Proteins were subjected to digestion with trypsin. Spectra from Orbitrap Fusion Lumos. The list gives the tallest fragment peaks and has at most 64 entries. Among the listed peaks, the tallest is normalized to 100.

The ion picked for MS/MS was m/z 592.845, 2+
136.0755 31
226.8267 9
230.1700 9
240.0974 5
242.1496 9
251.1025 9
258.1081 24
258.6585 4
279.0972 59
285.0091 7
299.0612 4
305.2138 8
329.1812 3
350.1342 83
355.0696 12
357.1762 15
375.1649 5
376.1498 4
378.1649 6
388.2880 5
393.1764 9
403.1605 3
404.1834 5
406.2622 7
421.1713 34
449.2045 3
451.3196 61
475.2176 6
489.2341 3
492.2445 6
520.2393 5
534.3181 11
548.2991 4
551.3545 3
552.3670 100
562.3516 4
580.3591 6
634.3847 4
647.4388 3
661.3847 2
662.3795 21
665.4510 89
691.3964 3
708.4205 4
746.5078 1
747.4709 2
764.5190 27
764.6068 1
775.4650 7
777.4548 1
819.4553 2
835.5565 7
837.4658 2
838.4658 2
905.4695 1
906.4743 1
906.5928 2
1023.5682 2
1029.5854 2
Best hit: YDAAVITK(+304.21) (confidence 99%)
Modified residues: a TMTpro tag on K8
Explained intensity: 76%
Bonds covered: 6 of 7
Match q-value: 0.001
Peaks accounted for: 451.3196 -> y1; 552.3670 -> y2; 665.4510 -> y3; 764.5190 -> y4; 835.5565 -> y5; 906.5928 -> y6; 279.0972 -> b2; 350.1342 -> b3; 421.1713 -> b4; 520.2393 -> b5; 647.4388 -> y3-H2O; 746.5078 -> y4-H2O; 403.1605 -> b4-H2O; 251.1025 -> a2; 393.1764 -> a4; 492.2445 -> a5; 242.1496 -> internal AAV; 258.1081 -> internal DAA; 357.1762 -> internal DAAV; 136.0755 -> immonium Y; 305.2138 -> cleaved tag